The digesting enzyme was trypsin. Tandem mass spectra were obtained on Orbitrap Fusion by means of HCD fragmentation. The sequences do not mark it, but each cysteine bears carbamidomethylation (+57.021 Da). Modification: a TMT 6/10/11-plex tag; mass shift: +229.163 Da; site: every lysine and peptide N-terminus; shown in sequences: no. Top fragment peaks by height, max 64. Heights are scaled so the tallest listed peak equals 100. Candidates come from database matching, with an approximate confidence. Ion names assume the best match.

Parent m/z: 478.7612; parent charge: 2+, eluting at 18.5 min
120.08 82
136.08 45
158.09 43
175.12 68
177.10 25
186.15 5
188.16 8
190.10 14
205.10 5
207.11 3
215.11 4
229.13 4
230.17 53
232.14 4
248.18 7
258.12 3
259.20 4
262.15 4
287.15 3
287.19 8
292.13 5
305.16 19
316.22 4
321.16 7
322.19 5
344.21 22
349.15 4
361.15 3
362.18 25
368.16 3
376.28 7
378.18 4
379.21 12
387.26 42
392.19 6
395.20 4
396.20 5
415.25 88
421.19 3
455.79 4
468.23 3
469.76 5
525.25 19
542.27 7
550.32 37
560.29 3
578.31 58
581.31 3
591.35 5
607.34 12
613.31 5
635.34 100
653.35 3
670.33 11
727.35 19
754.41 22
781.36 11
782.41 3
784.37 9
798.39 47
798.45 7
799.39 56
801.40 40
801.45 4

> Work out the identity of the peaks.
- y1 +R, 175.12
- y2 +F, 322.19
- y3 +G, 379.21
- y4 +Y, 542.27
- y5 +A, 613.31
- y6 +G, 670.33
- b1 +G, 287.19
- b2 +G, 344.21
- b3 +A, 415.25
- b4 +Y, 578.31
- b5 +G, 635.34
- b6 +F, 782.41
- y1-NH3, 158.09
- y2-NH3, 305.16
- y3-NH3, 362.18
- y4-NH3, 525.25
- a1, 259.20
- a2, 316.22
- a3, 387.26
- a4, 550.32
- a5, 607.34
- a6, 754.41
- parent-H2O(2+), 469.76
- internal-GF-CO, 177.10
- internal-GF, 205.10
- internal-GAY, 292.13
- internal-GAYG, 349.15
- internal-YGF, 368.16
- imm. F, 120.08
- imm. Y, 136.08
- intact tag, 230.17

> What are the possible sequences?
  GGAYGFR [high, 99%]

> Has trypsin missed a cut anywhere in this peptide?
No, none.

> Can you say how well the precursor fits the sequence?
Theoretical m/z 478.7612; mass error 0.0 ppm.